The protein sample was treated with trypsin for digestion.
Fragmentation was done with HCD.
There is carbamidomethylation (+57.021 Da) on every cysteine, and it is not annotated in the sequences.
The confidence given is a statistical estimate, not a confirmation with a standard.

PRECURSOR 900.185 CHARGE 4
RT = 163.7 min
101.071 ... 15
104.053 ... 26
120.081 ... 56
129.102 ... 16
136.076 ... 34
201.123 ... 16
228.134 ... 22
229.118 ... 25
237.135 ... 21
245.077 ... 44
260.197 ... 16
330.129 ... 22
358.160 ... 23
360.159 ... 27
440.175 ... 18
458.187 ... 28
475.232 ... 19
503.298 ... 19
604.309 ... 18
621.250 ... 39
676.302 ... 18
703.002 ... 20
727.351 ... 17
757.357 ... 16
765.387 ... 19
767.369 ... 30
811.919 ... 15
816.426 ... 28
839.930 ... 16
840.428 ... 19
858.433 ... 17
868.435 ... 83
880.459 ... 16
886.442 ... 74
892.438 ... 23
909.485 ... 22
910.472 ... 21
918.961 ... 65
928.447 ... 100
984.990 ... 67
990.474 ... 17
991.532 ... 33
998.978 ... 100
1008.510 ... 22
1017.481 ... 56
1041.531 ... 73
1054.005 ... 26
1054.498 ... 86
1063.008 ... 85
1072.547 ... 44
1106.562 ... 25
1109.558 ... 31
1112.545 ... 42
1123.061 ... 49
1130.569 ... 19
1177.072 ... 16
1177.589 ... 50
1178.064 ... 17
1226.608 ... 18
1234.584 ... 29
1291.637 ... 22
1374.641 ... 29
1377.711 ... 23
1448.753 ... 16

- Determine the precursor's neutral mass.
  The value is 3596.711 Da, the product of (m/z − 1.00728) and 4.

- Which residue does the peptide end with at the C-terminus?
  K = lysine.

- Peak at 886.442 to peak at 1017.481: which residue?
  The interval measures 131.039 and matches methionine (M), residue mass 131.040.

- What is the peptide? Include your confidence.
  AAFGQGSGPIMLDEVQCTGTEASLADCKSLGWLK (very strong)

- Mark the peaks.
  260.197 y2, 503.298 y4, 991.532 y8, 1106.562 y9, 1177.589 y10, 1377.711 y12, 1448.753 y13, 839.930 y15²⁺, 868.435 y16²⁺, 918.961 y17²⁺, 998.978 y18²⁺, 1063.008 y19²⁺, 1112.545 y20²⁺, 1177.072 y21²⁺, 1234.584 y22²⁺, 475.232 b5, 676.302 b8, 886.442 b10, 1017.481 b11, 1130.569 b12, 1374.641 b14, 129.102 y1-H2O, 990.474 y18-NH3²⁺, 1054.005 y19-H2O²⁺, 1054.498 y19-NH3²⁺, 201.123 internal SL, 228.134 internal VQ, 229.118 internal LD, 245.077 internal DE, 358.160 internal LDE, 360.159 internal MLD, 101.071 imm. Q, 104.053 imm. M, 120.081 imm. F, 840.428 y15²⁺ M+1